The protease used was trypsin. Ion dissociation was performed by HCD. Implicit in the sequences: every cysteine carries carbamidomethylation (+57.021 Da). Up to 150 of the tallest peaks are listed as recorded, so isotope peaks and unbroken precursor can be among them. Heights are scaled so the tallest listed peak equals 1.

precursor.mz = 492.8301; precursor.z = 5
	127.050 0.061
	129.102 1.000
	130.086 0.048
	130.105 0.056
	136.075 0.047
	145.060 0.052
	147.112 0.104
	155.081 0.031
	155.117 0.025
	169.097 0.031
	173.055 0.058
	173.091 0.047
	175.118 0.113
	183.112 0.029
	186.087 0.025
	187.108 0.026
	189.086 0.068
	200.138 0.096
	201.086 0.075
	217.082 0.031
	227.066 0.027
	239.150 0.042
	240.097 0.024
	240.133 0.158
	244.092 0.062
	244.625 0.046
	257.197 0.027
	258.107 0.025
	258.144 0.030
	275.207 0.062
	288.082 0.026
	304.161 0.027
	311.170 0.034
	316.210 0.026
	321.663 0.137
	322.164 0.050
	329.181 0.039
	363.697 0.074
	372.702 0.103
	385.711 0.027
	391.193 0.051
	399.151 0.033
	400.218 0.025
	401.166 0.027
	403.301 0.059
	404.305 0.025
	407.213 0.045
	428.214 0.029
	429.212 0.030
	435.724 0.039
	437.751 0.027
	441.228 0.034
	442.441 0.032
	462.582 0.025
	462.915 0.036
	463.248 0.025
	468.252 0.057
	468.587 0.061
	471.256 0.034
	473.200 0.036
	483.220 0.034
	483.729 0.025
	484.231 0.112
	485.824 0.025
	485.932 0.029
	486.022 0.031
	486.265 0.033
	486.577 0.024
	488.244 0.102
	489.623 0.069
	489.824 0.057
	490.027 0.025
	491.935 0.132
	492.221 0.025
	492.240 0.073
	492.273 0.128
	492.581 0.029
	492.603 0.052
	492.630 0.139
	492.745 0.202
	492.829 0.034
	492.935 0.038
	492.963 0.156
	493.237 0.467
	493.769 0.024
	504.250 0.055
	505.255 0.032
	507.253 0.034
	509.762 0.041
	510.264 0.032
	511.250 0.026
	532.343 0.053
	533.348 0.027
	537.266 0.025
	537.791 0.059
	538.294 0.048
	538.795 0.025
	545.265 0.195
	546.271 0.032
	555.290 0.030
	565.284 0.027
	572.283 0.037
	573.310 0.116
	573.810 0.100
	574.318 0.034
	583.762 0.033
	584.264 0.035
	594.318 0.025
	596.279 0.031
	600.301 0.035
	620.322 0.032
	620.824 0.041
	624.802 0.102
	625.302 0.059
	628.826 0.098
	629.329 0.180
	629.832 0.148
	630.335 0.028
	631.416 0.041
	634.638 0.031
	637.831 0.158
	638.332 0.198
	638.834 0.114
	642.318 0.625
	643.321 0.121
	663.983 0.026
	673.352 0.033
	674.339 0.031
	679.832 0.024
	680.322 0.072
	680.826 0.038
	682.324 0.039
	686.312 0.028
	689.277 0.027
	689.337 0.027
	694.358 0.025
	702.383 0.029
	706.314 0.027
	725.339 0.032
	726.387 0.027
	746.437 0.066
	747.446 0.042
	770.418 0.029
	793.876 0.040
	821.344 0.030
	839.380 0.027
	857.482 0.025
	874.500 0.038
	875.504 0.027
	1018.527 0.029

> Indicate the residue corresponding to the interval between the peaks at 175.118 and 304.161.
A gap of 129.043 fits glutamate (E), residue mass 129.043.

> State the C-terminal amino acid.
The residue is arginine (R).

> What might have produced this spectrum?
KGDDGSGEKSKDQDDQKPGPSER
Estimated probability: 99%

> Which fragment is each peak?
169.097 = b2-NH3+; 175.118 = y1+; 244.625 = y4++; 288.082 = int. GDD; 304.161 = y2+; 321.663 = y6++; 322.164 = y6++ isotope; 385.711 = y7++; 391.193 = y3+; 399.151 = b4-NH3+; 441.228 = y8-NH3++; 473.200 = b5+; 483.220 = b14+++; 488.244 = y4+; 492.829 = prec^5; 507.253 = y9++; 545.265 = y5+; 546.271 = y5+ isotope; 572.283 = y15+++; 642.318 = y6+; 643.321 = y6+ isotope; 682.324 = y19+++; 686.312 = y12++; 770.418 = y7+; 793.876 = y14++